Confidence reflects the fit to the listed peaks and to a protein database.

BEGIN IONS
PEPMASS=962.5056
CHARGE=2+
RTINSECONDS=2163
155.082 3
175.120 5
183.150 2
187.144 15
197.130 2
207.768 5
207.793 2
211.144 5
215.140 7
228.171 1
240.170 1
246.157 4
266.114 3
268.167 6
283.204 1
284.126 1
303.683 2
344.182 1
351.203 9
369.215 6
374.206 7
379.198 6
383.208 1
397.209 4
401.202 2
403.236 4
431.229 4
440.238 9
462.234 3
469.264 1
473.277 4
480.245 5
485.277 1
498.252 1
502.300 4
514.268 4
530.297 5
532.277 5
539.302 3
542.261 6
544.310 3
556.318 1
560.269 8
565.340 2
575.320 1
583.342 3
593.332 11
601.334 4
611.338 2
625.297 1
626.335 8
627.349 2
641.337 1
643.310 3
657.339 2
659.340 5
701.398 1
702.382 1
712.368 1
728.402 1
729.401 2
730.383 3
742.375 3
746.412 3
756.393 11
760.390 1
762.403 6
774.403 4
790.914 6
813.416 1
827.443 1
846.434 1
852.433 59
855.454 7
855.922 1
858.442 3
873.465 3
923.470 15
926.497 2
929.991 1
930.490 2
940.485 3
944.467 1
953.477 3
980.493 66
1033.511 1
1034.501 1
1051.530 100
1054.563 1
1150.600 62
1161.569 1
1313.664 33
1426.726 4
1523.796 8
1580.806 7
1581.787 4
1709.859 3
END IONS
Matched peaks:
int(GP)	155.082
y1	175.120
int(PL-CO)	183.150
a2	187.144
b2-H2O	197.130
int(PL)	211.144
b2	215.140
y2	246.157
int(EGP-H2O)	266.114
int(GPL)	268.167
int(EGP)	284.126
b3	344.182
int(PLY)	374.206
int(IEGP)	397.209
b4	401.202
int(GPLY)	431.229
y4	440.238
y9^2	462.234
int(PLYV)	473.277
b5-H2O	480.245
b5	498.252
y5	539.302
int(PLYVA)	544.310
a6	583.342
b6-H2O	593.332
int(PLYVAG)	601.334
b6	611.338
y6	626.335
y13^2	657.339
a7	746.412
b7-H2O	756.393
y15^2	762.403
b7	774.403
y16^2	790.914
y17-H2O^2	846.434
y8	852.433
b8-H2O	855.454
b8	873.465
y9	923.470
b9-H2O	926.497
y10	980.493
y11-H2O	1033.511
y11-NH3	1034.501
y11	1051.530
b11-H2O	1054.563
y12	1150.600
y13	1313.664
y14	1426.726
y15	1523.796
y16	1580.806
y17	1709.859
Likeliest peptide: TIEGPLYVAGAPESVGHAR
Match confidence: near certain
Precursor error: +6.0 ppm | Neutral mass: 1922.997 Da | Order not fixed by the main ion series: T1-I2, P12-E13, G16-H17

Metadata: Derived from Burkholderia sp. H5.7(2011). Experimental condition: strain: SRS-46; genome: SAMN08567954; material: cells; treatment: untreated (no uranium); dose: 0 µM uranium; time: 1 day; medium: 4 M medium with 0.04% yeast extract. Enzymatic digestion was performed using trypsin. MS/MS acquired on Q Exactive.